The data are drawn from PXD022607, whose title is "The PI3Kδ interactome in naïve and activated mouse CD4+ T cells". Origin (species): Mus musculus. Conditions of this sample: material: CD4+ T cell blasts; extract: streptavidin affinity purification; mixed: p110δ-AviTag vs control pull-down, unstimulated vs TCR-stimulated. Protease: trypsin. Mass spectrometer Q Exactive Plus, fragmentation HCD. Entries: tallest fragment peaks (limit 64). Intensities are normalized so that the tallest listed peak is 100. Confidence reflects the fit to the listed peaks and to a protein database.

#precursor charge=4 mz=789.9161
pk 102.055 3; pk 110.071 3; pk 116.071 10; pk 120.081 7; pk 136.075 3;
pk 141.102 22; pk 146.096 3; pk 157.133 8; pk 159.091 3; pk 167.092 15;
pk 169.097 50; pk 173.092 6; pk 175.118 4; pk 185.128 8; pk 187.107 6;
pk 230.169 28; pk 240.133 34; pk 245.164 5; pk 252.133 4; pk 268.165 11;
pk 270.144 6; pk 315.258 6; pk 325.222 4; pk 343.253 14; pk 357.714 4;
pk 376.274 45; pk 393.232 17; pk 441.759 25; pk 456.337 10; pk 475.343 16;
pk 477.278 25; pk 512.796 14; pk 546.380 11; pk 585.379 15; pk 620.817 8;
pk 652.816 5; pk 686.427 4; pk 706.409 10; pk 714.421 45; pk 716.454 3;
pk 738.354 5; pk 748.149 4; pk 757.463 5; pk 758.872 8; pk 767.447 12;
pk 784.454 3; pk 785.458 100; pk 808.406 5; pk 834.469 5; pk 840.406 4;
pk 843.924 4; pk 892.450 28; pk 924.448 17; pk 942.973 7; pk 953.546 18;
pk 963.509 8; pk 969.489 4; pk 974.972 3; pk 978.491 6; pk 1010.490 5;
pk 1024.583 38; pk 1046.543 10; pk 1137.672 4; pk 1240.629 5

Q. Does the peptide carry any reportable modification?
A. Affirmative: a TMT 6/10/11-plex tag on the N-terminus, carbamidomethylation on H17, oxidation on M18, carbamidomethylation on C21 and a TMT 6/10/11-plex tag on K24.

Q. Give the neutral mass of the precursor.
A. 3155.635 Da, where the mass equals 4 times (m/z − 1.00728).

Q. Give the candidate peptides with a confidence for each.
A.
1. (+229.16)-IIEEAPAAIATPAVFEH(+57.02)M(+15.99)EQC(+57.02)AVK(+229.16) | 0.90

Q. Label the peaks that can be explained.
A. b5+ at 785.458; int. AP at 169.097; y1+ at 376.274; b4+ at 714.421; b8+ at 1024.583; int. APA at 240.133; cleaved tag at 230.169; y13-CH4SO++ at 892.450; int. AP-CO at 141.102; b7+ at 953.546; y13++ at 924.448; y2+ at 475.343; b3+ at 585.379; b1+ at 343.253; b5-H2O+ at 767.447; y3+ at 546.380; int. PAV at 268.165; y7-CH4SO+ at 1046.543; y4+ at 706.409; b2+ at 456.337; int. AI at 185.128; y8-CH4SO++ at 620.817; int. AI-CO at 157.133; y6+ at 963.509; imm. F at 120.081; y14-CH4SO++ at 942.973; a1+ at 315.258; int. AT at 173.092; y15-CH4SO++ at 978.491; int. ATP at 270.144; int. PAVFEH(+57.02) at 738.354; y11-CH4SO++ at 808.406; y8-CH4SO+ at 1240.629; y5+ at 834.469; a5+ at 757.463; y8++ at 652.816; y15++ at 1010.490; a4+ at 686.427; int. ATP-H2O at 252.133; y11++ at 840.406; b9+ at 1137.672; imm. H at 110.071; y14++ at 974.972; imm. E at 102.055

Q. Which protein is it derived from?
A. Acetyl-CoA carboxylase 1 (Acaca, Q5SWU9), residues 386 to 409.

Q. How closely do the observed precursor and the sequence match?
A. With a calculated m/z of 789.9173, the error comes to -1.5 ppm.

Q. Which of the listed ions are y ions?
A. y1, y2, y3, y4, y5, y6, y8, y11, y13, y14 and y15.

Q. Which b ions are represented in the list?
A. b1, b2, b3, b4, b5, b7, b8 and b9.